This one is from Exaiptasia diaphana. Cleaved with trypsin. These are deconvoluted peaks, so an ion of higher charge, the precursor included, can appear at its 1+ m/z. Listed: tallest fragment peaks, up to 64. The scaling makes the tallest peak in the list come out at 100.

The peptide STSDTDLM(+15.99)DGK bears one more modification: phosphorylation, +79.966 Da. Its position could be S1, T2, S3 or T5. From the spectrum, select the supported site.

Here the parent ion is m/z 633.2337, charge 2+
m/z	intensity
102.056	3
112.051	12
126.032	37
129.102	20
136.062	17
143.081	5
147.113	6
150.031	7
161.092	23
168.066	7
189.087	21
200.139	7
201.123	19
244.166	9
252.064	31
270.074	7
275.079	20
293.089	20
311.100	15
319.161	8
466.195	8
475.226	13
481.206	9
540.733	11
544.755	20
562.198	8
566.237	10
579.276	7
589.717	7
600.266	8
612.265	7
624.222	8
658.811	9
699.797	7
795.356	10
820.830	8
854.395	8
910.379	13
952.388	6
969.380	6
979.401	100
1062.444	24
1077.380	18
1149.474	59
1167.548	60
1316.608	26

S3 is the site: STS(+79.97)DTDLM(+15.99)DGK. b2 at 189.087 and y9 at 1077.380: consistent with S3, not with T2. The observation of b2 at 189.087, y10^2 at 589.717 and y9 at 1077.380 is consistent with S3 and inconsistent with S1. The evidence from y7 at 795.356 and y8 at 910.379 fits S3 and not T5.

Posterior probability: 0.99
Assigned peaks: {"147.113": "y1 +K", "319.161": "y3 +DG", "466.195": "y4 +M(+15.99)", "579.276": "y5 +L", "795.356": "y7 +TD", "910.379": "y8 +D", "1077.380": "y9 +S(+79.97)", "589.717": "y10^2 +T", "189.087": "b2 +ST", "129.102": "y1-18", "979.401": "y9-98", "540.733": "y10-98^2", "161.092": "a2", "624.222": "precursor-18^2"}